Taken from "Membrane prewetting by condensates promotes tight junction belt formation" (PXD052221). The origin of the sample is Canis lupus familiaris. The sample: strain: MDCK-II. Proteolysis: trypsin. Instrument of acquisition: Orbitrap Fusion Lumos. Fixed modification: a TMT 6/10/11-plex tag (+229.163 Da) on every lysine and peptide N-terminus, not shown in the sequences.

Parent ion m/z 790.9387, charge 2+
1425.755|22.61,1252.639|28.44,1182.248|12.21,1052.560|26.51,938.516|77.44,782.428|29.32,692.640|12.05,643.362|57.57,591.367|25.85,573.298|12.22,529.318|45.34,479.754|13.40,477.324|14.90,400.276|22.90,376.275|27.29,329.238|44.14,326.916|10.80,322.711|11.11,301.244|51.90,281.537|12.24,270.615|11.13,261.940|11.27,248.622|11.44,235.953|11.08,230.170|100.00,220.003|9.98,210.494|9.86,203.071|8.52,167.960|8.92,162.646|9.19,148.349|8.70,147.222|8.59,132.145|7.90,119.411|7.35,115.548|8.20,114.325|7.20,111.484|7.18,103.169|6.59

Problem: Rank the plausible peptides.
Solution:
1. VAENPSYNTK: 99%

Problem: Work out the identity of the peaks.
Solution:
m/z 230.170: intact tag
m/z 301.244: a(1)
m/z 329.238: b(1)
m/z 376.275: y(1)
m/z 400.276: b(2)
m/z 477.324: y(2)
m/z 529.318: b(3)
m/z 591.367: y(3)
m/z 643.362: b(4)
m/z 782.428: prec-NH3++
m/z 938.516: y(6)
m/z 1052.560: y(7)
m/z 1252.639: y(9)

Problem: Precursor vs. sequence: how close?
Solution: m/z (calc) = 790.9379; error = +1.1 ppm.

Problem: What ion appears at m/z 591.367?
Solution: The peak at m/z 591.367 belongs to y(3), i.e. the last 3 residues (NTK), charge 1+.

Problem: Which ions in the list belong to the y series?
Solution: y1, y2, y3, y6, y7 and y9.

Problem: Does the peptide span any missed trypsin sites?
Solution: Missed cleavages: none.